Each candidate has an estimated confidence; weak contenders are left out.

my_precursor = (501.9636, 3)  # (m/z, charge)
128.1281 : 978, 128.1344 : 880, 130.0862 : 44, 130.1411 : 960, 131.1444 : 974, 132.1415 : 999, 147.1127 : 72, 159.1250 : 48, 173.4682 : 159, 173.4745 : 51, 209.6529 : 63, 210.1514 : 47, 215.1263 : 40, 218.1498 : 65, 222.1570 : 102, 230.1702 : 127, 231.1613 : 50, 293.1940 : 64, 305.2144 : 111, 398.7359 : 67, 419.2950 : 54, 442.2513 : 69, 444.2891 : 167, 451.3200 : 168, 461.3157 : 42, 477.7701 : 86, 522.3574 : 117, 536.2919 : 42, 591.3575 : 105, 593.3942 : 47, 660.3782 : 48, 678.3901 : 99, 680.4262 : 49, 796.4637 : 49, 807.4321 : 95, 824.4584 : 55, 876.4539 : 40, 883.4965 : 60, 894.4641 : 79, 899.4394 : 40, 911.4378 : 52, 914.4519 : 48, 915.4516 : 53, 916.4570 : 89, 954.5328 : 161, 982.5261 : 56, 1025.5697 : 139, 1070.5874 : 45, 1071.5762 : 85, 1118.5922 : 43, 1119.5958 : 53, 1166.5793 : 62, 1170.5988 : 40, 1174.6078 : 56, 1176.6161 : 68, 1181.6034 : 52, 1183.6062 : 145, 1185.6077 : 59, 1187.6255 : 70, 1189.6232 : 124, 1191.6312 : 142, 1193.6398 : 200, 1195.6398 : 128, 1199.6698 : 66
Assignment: (+304.21)-RFSESAAK(+304.21)
Confidence: 90%
Calculated mass: 1502.8667 Da | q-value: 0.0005 | Measured neutral mass: 1502.869 Da | Order not fixed by the main ion series: F2-E4
Assigned peaks: 451.3200 -> y1 +K(+304.21), 522.3574 -> y2 +A, 593.3942 -> y3 +A, 680.4262 -> y4 +S, 461.3157 -> b1 +(+304.21)-R, 231.1613 -> b1^2, 824.4584 -> b4 +FSE, 982.5261 -> b6 +SA, 1025.5697 -> y7-18, 591.3575 -> b2-17, 678.3901 -> b3-17, 807.4321 -> b4-17, 894.4641 -> b5-17, 796.4637 -> a4, 954.5328 -> a6, 305.2144 -> tag ion

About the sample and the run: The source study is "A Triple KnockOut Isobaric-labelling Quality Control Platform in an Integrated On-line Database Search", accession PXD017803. The origin of the sample is Saccharomyces cerevisiae. Yeast digests labelled with TMTpro following the SL-TMT protocol; analysed on Orbitrap Fusion/Fusion Lumos by real-time search SPS-MS3 or high-resolution MS2. Protein cleavage by trypsin. Fragmentation type: HCD.